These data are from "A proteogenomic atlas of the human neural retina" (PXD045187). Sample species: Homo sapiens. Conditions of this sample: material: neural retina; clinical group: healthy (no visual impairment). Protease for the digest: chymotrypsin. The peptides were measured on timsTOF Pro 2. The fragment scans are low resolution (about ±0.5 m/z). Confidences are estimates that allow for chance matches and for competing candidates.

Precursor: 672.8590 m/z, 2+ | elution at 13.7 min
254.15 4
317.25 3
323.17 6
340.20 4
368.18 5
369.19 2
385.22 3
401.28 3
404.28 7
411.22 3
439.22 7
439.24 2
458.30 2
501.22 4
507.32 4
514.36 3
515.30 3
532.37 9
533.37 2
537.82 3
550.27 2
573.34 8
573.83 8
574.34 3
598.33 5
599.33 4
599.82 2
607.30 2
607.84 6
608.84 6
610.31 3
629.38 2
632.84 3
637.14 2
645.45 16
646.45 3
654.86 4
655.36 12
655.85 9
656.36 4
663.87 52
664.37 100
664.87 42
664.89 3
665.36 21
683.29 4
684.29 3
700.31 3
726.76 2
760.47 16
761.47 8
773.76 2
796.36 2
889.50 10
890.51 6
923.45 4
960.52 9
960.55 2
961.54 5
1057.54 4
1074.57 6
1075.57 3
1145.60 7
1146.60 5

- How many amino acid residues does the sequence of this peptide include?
  13 amino acid residues.

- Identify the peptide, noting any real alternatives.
  QAANAEDIKSGKL
Conf.: 0.99

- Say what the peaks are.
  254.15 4 b3-NH3
317.25 3 y3
323.17 6 none
340.20 4 none
368.18 5 b4-NH3
369.19 2 none
385.22 3 b4
401.28 3 none
404.28 7 y4
411.22 3 none
439.22 7 b5-NH3
439.24 2 none
458.30 2 none
501.22 4 none
507.32 4 none
514.36 3 y5-H2O
515.30 3 y5-NH3
532.37 9 y5
533.37 2 y5 M+1
537.82 3 y10++
550.27 2 none
573.34 8 y11++
573.83 8 none
574.34 3 none
598.33 5 none
599.33 4 none
599.82 2 none
607.30 2 none
607.84 6 none
608.84 6 none
610.31 3 none
629.38 2 none
632.84 3 none
637.14 2 none
645.45 16 y6
646.45 3 y6 M+1
654.86 4 none
655.36 12 none
655.85 9 none
656.36 4 none
663.87 52 precursor-H2O++
664.37 100 none
664.87 42 none
664.89 3 none
665.36 21 none
683.29 4 b7-NH3
684.29 3 none
700.31 3 b7
726.76 2 none
760.47 16 y7
761.47 8 y7 M+1
773.76 2 none
796.36 2 b8-NH3
889.50 10 y8
890.51 6 y8 M+1
923.45 4 b9-H2O
960.52 9 y9
960.55 2 none
961.54 5 none
1057.54 4 none
1074.57 6 y10
1075.57 3 y10 M+1
1145.60 7 y11
1146.60 5 y11 M+1

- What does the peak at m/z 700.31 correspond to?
  That peak, m/z 700.31, is b7: the first 7 residues (QAANAED), charge 1+.

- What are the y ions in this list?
  y3, y4, y5, y6, y7, y8, y9, y10 and y11.

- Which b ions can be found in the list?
  b4 and b7.